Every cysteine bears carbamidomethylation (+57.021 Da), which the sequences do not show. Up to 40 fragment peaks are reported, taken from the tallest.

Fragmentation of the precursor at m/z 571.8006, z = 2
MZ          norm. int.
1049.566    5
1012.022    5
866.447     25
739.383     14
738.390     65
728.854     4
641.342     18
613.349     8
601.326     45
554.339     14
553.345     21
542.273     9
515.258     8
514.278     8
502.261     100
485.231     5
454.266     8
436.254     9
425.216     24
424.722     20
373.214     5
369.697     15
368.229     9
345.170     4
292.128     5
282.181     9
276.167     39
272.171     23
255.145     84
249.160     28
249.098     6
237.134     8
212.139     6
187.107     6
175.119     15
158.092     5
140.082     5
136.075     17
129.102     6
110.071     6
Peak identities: {"110.07": "Imm-H", "136.08": "Imm-Y", "158.09": "y1-NH3+", "175.12": "y1+", "237.13": "internal HV", "249.16": "a2+", "276.17": "y2+", "292.13": "internal YQ", "369.70": "b6++", "424.72": "y7-H2O++", "425.22": "b7-H2O++", "485.23": "y4-NH3+", "502.26": "y4+", "514.28": "a4+", "515.26": "y8++", "542.27": "b4+", "601.33": "y5+", "613.35": "a5+", "641.34": "b5+", "738.39": "b6+", "866.45": "y7+"}
First choice: LYQHVPETR (99%)
Monoisotopic mass: 1141.5880 Da | From protein: Histone deacetylase 11 (HDAC11, Q96DB2) | Taxon: Homo sapiens | Neutral mass: 1141.587 Da

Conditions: This one is from Homo sapiens. Fragmentation technique: HCD.